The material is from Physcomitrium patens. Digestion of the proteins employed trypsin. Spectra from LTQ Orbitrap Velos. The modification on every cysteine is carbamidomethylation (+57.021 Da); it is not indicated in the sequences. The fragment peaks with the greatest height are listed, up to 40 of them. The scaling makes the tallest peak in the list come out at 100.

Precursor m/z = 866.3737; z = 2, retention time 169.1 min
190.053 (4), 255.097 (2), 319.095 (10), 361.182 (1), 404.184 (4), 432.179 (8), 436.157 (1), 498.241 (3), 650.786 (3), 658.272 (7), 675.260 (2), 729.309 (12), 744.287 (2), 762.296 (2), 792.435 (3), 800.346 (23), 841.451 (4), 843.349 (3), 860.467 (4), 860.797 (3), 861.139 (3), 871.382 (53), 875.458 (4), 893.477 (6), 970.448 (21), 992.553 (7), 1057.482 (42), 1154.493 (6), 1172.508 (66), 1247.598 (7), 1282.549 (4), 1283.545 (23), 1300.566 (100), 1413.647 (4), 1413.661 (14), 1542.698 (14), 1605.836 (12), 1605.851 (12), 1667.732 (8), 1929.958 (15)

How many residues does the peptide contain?
A total of 15 residues.

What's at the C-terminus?
Arginine [R].

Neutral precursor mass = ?
1730.733 Da, from (m/z − 1.00728) × 2.

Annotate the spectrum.
361.182 = y3 +ADR, 498.241 = y4 +H, 658.272 = y5 +C, 729.309 = y6 +A, 800.346 = y7 +A, 871.382 = y8 +A, 970.448 = y9 +V, 1057.482 = y10 +S, 1172.508 = y11 +D, 1300.566 = y12 +Q, 650.786 = y12²⁺, 1413.661 = y13 +I, 1542.698 = y14 +E, 190.053 = b1 +[Acetyl]-M[Oxidation], 319.095 = b2 +E, 432.179 = b3 +I, 675.260 = b5 +QD, 762.296 = b6 +S, 1154.493 = y11-H2O, 1282.549 = y12-H2O, 1283.545 = y12-NH3, 255.097 = b2-CH4SO, 744.287 = b6-H2O, 843.349 = b7-H2O, 404.184 = a3

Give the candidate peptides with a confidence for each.
[Acetyl]-M[Oxidation]EIQDSVAAACHADR (very high, 99%)

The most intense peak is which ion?
m/z 1300.566 corresponds to y12, i.e. the last 12 residues (QDSVAAACHADR), charge 1+.

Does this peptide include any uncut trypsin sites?
The peptide contains none.